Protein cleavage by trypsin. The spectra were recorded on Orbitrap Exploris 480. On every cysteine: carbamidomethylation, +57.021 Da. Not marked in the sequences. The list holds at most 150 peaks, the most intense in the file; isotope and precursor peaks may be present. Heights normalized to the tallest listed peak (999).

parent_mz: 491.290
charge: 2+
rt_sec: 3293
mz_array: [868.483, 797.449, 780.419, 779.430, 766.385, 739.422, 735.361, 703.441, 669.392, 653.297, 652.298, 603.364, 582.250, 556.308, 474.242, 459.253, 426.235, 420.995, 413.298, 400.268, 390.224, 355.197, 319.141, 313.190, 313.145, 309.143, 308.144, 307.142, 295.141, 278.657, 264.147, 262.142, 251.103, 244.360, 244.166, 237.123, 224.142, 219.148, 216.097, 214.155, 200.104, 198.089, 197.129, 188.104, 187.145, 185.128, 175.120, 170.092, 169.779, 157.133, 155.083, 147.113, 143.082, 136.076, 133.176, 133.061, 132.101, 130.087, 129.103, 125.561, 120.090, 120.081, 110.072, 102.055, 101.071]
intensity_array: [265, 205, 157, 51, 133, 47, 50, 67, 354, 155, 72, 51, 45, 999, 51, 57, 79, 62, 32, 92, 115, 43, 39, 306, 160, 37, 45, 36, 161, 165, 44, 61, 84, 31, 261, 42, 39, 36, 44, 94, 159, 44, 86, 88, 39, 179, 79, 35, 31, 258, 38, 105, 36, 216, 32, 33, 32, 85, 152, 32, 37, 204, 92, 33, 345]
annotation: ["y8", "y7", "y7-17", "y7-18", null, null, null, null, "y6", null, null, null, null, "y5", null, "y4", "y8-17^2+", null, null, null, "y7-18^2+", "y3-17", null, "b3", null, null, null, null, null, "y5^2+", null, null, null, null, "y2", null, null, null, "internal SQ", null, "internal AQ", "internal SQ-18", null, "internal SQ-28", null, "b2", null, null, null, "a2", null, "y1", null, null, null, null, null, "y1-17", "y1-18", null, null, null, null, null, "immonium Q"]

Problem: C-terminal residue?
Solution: Lysine [K].

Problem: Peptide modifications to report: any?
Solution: No, there is none to report.

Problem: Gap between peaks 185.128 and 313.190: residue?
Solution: The spacing of 128.062 matches glutamine (Q), whose residue mass is 128.059.

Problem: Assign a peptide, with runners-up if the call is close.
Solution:
  IAQLPSQPK | 0.99

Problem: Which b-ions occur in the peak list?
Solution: b2 and b3.

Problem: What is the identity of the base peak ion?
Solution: m/z 556.308 is labelled y5, which refers to the last 5 residues (PSQPK), charge 1+.